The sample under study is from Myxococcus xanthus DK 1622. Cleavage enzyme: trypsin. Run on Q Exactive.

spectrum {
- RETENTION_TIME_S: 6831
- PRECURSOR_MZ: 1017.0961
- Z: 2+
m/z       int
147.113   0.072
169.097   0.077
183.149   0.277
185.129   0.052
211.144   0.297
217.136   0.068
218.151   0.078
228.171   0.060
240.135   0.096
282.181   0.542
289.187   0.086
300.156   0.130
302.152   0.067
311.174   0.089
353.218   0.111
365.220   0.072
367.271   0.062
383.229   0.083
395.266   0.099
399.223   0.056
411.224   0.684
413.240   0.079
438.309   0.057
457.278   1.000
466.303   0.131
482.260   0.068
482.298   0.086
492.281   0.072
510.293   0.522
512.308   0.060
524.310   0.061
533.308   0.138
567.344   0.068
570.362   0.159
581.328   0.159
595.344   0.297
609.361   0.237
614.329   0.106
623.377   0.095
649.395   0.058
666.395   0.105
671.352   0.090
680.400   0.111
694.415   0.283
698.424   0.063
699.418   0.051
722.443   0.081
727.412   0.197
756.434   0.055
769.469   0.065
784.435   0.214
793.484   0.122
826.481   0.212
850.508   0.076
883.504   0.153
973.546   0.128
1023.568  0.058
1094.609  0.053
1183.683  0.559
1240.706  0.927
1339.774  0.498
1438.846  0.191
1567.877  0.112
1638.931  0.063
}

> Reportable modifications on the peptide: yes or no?
No.

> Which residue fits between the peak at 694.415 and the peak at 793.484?
It works out to 99.069, which fits valine (V) (residue mass 99.068).

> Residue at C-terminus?
Lysine, K.

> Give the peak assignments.
m/z 147.11: y1
m/z 218.15: y2
m/z 289.19: y3
m/z 457.28: y5
m/z 570.36: y6
m/z 698.42: y7
m/z 826.48: y9
m/z 973.55: y10
m/z 1183.68: y12
m/z 1240.71: y13
m/z 1339.77: y14
m/z 1438.85: y15
m/z 1567.88: y16
m/z 1638.93: y17
m/z 185.13: b2
m/z 282.18: b3
m/z 395.27: b4
m/z 466.30: b5
m/z 595.34: b6
m/z 694.42: b7
m/z 793.48: b8
m/z 850.51: b9
m/z 367.27: a4
m/z 438.31: a5
m/z 169.10: AP internal
m/z 183.15: PL-CO internal
m/z 211.14: PL internal
m/z 240.14: PAA internal
m/z 300.16: AEV internal
m/z 311.17: PAAA internal
m/z 353.22: APLA internal
m/z 399.22: AEVV internal
m/z 411.22: PLAE internal
m/z 413.24: LAEV internal
m/z 510.29: PLAEV internal
m/z 609.36: PLAEVV internal
m/z 614.33: PLFGAQ internal

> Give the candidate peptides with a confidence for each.
LAPLAEVVGPLFGAQIPAAAK (prob. 99%)